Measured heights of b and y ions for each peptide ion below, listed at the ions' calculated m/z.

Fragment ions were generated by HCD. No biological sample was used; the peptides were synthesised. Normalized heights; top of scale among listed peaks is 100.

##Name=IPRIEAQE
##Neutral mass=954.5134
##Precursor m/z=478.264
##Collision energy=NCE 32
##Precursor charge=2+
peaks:
148.060 [53] <y1>
276.119 [4] <y2>
305.190 [8] <b5^2>
340.708 [10] <b6^2>
367.245 [15] <b3>
421.722 [6] <y7^2>
480.329 [6] <b4>
609.372 [84] <b5>
680.409 [100] <b6>
745.384 [12] <y6>
808.468 [52] <b7>
842.437 [84] <y7>

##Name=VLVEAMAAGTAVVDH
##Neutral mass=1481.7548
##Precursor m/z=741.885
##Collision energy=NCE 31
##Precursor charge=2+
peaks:
156.077 [95] <y1>
213.160 [100] <b2>
271.104 [28] <y2>
312.228 [18] <b3>
370.172 [31] <y3>
441.271 [10] <b4>
469.241 [13] <y4>
512.308 [11] <b5>
540.278 [12] <y5>
641.325 [9] <y6>
643.348 [5] <b6>
698.347 [46] <y7>
714.385 [7] <b7>
769.384 [40] <y8>
840.421 [43] <y9>
842.444 [4] <b9>
971.461 [28] <y10>
1042.499 [24] <y11>
1171.541 [21] <y12>
1270.610 [8] <y13>

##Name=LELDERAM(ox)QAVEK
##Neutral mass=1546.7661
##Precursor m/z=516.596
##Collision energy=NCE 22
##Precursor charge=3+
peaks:
243.134 [28] <b2>
356.218 [1] <b3>
471.245 [1] <b4>
539.271 [11] <y9^2>
596.785 [15] <y10^2>
653.327 [100] <y11^2>
717.848 [23] <y12^2>

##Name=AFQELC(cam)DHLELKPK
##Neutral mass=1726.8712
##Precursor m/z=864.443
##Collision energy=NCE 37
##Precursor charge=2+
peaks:
147.113 [25] <y1>
219.113 [18] <b2>
244.166 [100] <y2>
347.171 [17] <b3>
372.261 [10] <y3>
476.214 [13] <b4>
485.345 [5] <y4>
589.298 [4] <b5>
614.387 [5] <y5>
626.840 [1] <y10^2>
727.471 [3] <y6>
749.329 [1] <b6>
864.530 [5] <y7>
979.557 [2] <y8>
1001.415 [11] <b8>
1114.499 [7] <b9>
1139.588 [6] <y9>
1243.541 [10] <b10>
1252.672 [3] <y10>
1356.625 [2] <b11>
1381.714 [2] <y11>

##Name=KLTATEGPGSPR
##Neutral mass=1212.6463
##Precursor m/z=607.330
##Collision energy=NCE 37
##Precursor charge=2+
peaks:
175.119 [4] <y1>
242.186 [15] <b2>
272.172 [11] <y2>
343.234 [5] <b3>
359.204 [3] <y3>
414.271 [3] <b4>
416.225 [1] <y4>
513.278 [17] <y5>
515.319 [1] <b5>
570.299 [60] <y6>
644.361 [2] <b6>
699.342 [22] <y7>
800.390 [37] <y8>
871.427 [37] <y9>
942.489 [2] <b10>
972.474 [100] <y10>
1085.559 [35] <y11>

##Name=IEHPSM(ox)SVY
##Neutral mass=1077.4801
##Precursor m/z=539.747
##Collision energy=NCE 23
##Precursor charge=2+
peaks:
182.081 [96] <y1>
243.134 [2] <b2>
281.150 [13] <y2>
356.160 [3] <b6^2>
368.182 [2] <y3>
380.193 [10] <b3>
399.676 [19] <b7^2>
449.210 [48] <b8^2>
699.302 [6] <y6>
711.313 [12] <b6>
798.345 [44] <b7>
836.361 [2] <y7>
897.413 [100] <b8>
965.403 [1] <y8>

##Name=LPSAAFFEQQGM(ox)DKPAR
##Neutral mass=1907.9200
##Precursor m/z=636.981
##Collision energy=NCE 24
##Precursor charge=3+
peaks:
211.144 [18] <b2>
236.156 [4] <y4^2>
298.176 [6] <b3>
343.209 [6] <y3>
369.213 [8] <b4>
440.250 [6] <b5>
471.304 [4] <y4>
523.756 [4] <y9^2>
587.319 [4] <b6>
588.277 [8] <y10^2>
661.812 [27] <y11^2>
735.346 [41] <y12^2>
770.864 [35] <y13^2>
790.388 [4] <y7>
806.383 [24] <y14^2>
849.899 [100] <y15^2>
898.425 [35] <y16^2>

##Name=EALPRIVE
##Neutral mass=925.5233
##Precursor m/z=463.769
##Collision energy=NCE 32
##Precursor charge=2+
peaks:
148.060 [16] <y1>
201.087 [19] <b2>
247.129 [4] <y2>
307.187 [8] <y5^2>
516.314 [6] <y4>
567.325 [1] <b5>
613.367 [100] <y5>
680.409 [2] <b6>
726.451 [16] <y6>
779.477 [2] <b7>
797.488 [4] <y7>

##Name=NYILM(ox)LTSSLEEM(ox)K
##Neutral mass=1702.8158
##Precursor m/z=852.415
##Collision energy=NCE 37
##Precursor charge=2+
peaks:
147.113 [11] <y1>
278.114 [94] <b2>
294.148 [31] <y2>
391.198 [100] <b3>
423.191 [13] <y3>
504.282 [8] <b4>
552.233 [16] <y4>
651.317 [4] <b5>
665.317 [8] <y5>
752.349 [14] <y6>
839.382 [16] <y7>
940.429 [19] <y8>
1053.513 [13] <y9>
1200.549 [3] <y10>
1313.633 [4] <y11>

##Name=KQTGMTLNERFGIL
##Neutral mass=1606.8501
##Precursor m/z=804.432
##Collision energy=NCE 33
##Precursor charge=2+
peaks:
132.102 [4] <y1>
245.186 [4] <y2>
257.161 [36] <b2>
358.208 [14] <b3>
415.230 [4] <b4>
546.270 [9] <b5>
580.298 [7] <b10^2>
605.377 [23] <y5>
647.318 [3] <b6>
653.832 [3] <b11^2>
682.343 [8] <b12^2>
734.420 [16] <y6>
738.885 [16] <b13^2>
740.385 [3] <y13^2>
760.402 [5] <b7>
848.462 [39] <y7>
874.445 [3] <b8>
961.547 [34] <y8>
1003.488 [1] <b9>
1062.594 [51] <y9>
1193.635 [15] <y10>
1250.656 [53] <y11>
1351.704 [100] <y12>
1479.762 [16] <y13>

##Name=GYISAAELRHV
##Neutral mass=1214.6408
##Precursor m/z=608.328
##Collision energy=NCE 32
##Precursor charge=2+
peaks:
118.086 [3] <y1>
221.092 [28] <b2>
255.145 [26] <y2>
334.176 [10] <b3>
411.246 [6] <y3>
441.743 [10] <y8^2>
498.285 [8] <y9^2>
524.330 [18] <y4>
653.373 [14] <y5>
724.410 [40] <y6>
795.447 [32] <y7>
882.479 [100] <y8>
961.510 [5] <b9>
995.563 [17] <y9>

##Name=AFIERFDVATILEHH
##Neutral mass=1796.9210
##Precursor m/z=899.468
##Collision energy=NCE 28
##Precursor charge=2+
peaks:
156.077 [100] <y1>
293.136 [47] <y2>
332.197 [3] <b3>
422.178 [26] <y3>
535.262 [25] <y4>
575.798 [9] <b10^2>
632.340 [8] <b11^2>
648.346 [6] <y5>
669.352 [10] <y11^2>
688.882 [4] <b12^2>
821.933 [78] <b14^2>
879.436 [25] <b7>
919.500 [13] <y8>
978.504 [10] <b8>
1049.542 [10] <b9>
1150.589 [18] <b10>
1263.673 [25] <b11>
1376.757 [24] <b12>
1505.800 [97] <b13>
1642.859 [38] <b14>

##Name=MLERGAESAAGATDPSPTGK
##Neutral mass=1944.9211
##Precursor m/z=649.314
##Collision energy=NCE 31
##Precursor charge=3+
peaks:
147.113 [4] <y1>
204.134 [5] <y2>
245.132 [3] <b2>
293.663 [8] <y6^2>
305.182 [4] <y3>
351.177 [2] <y7^2>
374.174 [2] <b3>
394.192 [4] <b7^2>
402.235 [33] <y4>
437.219 [2] <y9^2>
437.708 [13] <b8^2>
473.227 [10] <b9^2>
489.267 [9] <y5>
501.249 [1] <y11^2>
508.745 [6] <b10^2>
530.276 [2] <b4>
537.256 [6] <b11^2>
586.320 [100] <y6>
623.298 [2] <b13^2>
658.334 [5] <b6>
701.346 [21] <y7>
787.377 [12] <b7>
802.394 [28] <y8>
851.406 [2] <y18^2>
873.431 [11] <y9>
874.409 [19] <b8>
900.415 [2] <b19^2>
930.453 [32] <y10>
945.446 [28] <b9>
1001.490 [11] <y11>
1016.483 [18] <b10>
1073.504 [17] <b11>
1144.542 [6] <b12>
1360.616 [2] <b14>

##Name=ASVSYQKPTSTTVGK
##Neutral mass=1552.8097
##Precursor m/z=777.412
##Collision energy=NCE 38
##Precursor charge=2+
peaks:
147.113 [20] <y1>
159.076 [22] <b2>
204.134 [80] <y2>
258.145 [12] <b3>
303.203 [25] <y3>
345.177 [21] <b4>
395.719 [2] <y8^2>
404.250 [15] <y4>
459.766 [2] <y9^2>
505.298 [10] <y5>
508.240 [5] <b5>
525.267 [6] <b10^2>
592.330 [14] <y6>
605.327 [2] <y11^2>
626.314 [4] <b12^2>
636.299 [5] <b6>
648.843 [4] <y12^2>
693.378 [9] <y7>
698.378 [3] <y13^2>
764.394 [2] <b7>
790.430 [100] <y8>
918.525 [31] <y9>
962.494 [1] <b9>
1046.584 [7] <y10>
1049.526 [2] <b10>
1150.574 [3] <b11>
1209.647 [6] <y11>
1251.622 [3] <b12>
1296.679 [9] <y12>